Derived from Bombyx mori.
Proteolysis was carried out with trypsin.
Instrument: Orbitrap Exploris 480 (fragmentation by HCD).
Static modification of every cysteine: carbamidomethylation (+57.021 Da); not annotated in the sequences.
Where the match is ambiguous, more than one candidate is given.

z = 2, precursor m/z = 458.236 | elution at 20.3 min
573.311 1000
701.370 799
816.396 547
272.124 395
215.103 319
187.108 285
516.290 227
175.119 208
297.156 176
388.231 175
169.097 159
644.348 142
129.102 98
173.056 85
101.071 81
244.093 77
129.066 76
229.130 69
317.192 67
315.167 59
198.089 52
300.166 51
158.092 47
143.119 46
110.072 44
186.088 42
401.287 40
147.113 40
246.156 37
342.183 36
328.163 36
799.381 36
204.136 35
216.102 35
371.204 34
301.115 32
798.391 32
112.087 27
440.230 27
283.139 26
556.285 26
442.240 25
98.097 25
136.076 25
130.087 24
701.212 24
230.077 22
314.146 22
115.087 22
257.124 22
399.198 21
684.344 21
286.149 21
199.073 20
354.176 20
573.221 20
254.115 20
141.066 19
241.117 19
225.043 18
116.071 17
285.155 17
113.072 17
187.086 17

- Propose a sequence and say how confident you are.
  VDGAGGAAAAR
Confidence: 0.99
Runners-up: none

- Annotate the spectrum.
  101.071 (internal GA-28), 112.087 (imm R-17), 129.066 (internal GA), 158.092 (y1-17), 173.056 (internal DG), 175.119 (y1), 186.088 (internal GAG), 187.108 (a2), 215.103 (b2), 229.130 (y2-17), 244.093 (internal DGA), 246.156 (y2), 254.115 (b3-18), 257.124 (internal AGGA), 272.124 (b3), 285.155 (internal AAAA), 300.166 (y3-17), 301.115 (internal DGAG), 317.192 (y3), 371.204 (y4-17), 388.231 (y4), 442.240 (y5-17), 516.290 (y6), 556.285 (y7-17), 573.311 (y7), 644.348 (y8), 684.344 (y9-17), 701.370 (y9), 798.391 (y10-18), 816.396 (y10)

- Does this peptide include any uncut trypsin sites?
  Missed sites: 0.

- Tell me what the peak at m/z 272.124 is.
  The identity of the m/z 272.124 peak is b3: the first 3 residues (VDG), charge 1+.